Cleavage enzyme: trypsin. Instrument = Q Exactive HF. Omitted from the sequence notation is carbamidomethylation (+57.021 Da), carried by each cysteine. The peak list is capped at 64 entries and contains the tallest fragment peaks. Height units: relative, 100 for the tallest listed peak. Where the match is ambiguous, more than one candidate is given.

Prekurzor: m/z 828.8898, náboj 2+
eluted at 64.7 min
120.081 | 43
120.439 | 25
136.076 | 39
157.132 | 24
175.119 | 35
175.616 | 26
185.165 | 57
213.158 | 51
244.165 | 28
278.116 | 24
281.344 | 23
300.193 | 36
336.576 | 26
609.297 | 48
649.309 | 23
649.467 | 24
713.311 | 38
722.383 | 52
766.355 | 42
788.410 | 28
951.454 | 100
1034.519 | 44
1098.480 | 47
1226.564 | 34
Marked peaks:
175.119 → y1 +R
609.297 → y5
722.383 → y6 +L
951.454 → y9 +GGD
1098.480 → y10 +M[Oxidation]
1226.564 → y11 +Q
213.158 → b2 +VI
300.193 → b3 +S
185.165 → a2
136.076 → immonium Y
Sequence: VISMQM[Oxidation]GGDLGDVYR, 99%
Mods: oxidation on M6; Chemical formula: C69H113N19O24S2; Monoisotopic mass: 1655.7647 Da; Error: +0.2 ppm; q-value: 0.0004; From protein: arginine kinase (AK, A0A4Y5WQE3); Location: 87-101; Neutral mass: 1655.765 Da